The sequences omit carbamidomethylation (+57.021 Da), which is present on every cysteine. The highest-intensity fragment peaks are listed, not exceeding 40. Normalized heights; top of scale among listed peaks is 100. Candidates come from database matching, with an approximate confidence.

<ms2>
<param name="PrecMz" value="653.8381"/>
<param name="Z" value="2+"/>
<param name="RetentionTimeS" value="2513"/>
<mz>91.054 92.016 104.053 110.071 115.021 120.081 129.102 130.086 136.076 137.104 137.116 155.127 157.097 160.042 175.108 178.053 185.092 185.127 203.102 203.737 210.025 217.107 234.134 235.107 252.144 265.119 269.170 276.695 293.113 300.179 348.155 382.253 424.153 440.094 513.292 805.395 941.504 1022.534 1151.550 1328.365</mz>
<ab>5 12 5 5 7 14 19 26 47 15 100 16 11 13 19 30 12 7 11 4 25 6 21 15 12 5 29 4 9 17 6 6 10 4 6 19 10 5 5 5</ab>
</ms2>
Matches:
  TTYK[Label:13C(6)15N(2)]YEMINK[Label:13C(6)15N(2)] | 0.99
Modifications: a heavy SILAC label on K4 and a heavy SILAC label on K10
Formula: C46[13C]12H91N9[15N]4O18S
Monoisotopic mass: 1305.6610 Da
Share of listed intensity explained: 52%
Backbone bonds with an ion: 7 of 9
From protein: Eukaryotic translation initiation factor 3 subunit L (EIF3L, Q9Y262)
Position in protein: 353-362
Protein's organism: Homo sapiens
Measured neutral mass: 1305.662 Da
Order not fixed by the main ion series: Y5-E6
Labelled peaks: imm M at 104.053, imm Y at 136.076, y(1)-H2O at 137.116, y(1) at 155.127, a(2) at 175.108, b(2)-H2O at 185.092, b(2) at 203.102, y(2)-NH3 at 252.144, y(2) at 269.170, b(3)-H2O at 348.155, y(3) at 382.253, int. YEM at 424.153, y(4) at 513.292, y(6) at 805.395, y(7) at 941.504

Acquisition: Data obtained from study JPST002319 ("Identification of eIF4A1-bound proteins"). In terms of species, the sample is from Homo sapiens. The study identifies proteins bound to the translation initiation factor eIF4A1 in HEK293 cells. Lysates from unlabelled naive cells and heavy-labelled cells expressing SBP-tagged eIF4A1 were subjected to streptavidin pulldown and pooled for a single SILAC LC-MS/MS analysis. Conditions of this sample: strain: HEK293; material: cells; extract: streptavidin pulldown; silac mix: light naive cells vs heavy SBP-tagged eIF4A1-expressing cells. The protein sample was treated with trypsin for digestion. Instrument | Q Exactive.